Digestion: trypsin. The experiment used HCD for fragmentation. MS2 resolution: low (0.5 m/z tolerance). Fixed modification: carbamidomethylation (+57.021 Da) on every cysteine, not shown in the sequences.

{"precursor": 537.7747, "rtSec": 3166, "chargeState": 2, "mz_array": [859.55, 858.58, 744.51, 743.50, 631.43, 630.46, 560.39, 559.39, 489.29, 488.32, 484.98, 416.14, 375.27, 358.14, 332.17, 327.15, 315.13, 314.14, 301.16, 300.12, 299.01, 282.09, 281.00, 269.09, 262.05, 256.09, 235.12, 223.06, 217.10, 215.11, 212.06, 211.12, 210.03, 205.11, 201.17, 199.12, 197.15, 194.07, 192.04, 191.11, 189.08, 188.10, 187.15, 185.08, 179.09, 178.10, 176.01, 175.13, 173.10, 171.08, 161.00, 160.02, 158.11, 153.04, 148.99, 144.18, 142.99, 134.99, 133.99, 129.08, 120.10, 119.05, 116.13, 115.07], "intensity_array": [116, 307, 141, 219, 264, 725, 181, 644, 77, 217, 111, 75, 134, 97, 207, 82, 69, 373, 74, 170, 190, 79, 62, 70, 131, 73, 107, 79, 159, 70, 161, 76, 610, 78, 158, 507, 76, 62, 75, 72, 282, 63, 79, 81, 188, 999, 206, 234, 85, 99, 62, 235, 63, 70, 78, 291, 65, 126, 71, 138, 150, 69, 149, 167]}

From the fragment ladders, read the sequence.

Neutral precursor mass: 1073.535 Da, from m/z 537.7747 at charge 2+.

From the C-terminus, the y series, with water plus one proton (19.018) as its origin:
y1 175.13: +156.11 = R
y3 375.27: +200.14 = a gap that fits A + E, or L/I + S, or T + V (order open)
y4 488.32: +113.05 = L/I
y5 559.39: +71.07 = A
y6 630.46: +71.07 = A
y7 743.50: +113.04 = L/I
y8 858.58: +115.08 = D
End of the y ladder to MH+: 215.96 = a gap that fits D + T, or E + S (order open)

b series, N-terminal end first, starting from the mass of a proton (1.007):
b2 217.10: +216.09 = a gap that fits D + T, or E + S (order open)
b3 332.17: +115.07 = D

What the steps support is [gap 216.09]DLAAL[gap 200.14]R; they leave the rest open. L = Leu or Ile.

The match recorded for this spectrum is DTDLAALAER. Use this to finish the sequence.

216.09: DT, 216.075 by calculation
200.14: AE, 200.080 by calculation
The peptide's calculated mass is 1073.535 Da.

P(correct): 99%
Fragment assignments: 158.11 [y(1)-NH3], 175.13 [y(1)], 189.08 [a(2)], 199.12 [b(2)-H2O], 217.10 [b(2)], 314.14 [b(3)-H2O], 332.17 [b(3)], 375.27 [y(3)], 488.32 [y(4)], 489.29 [y(4) isotope], 559.39 [y(5)], 560.39 [y(5) isotope], 630.46 [y(6)], 631.43 [y(6) isotope], 743.50 [y(7)], 858.58 [y(8)], 859.55 [y(8) isotope]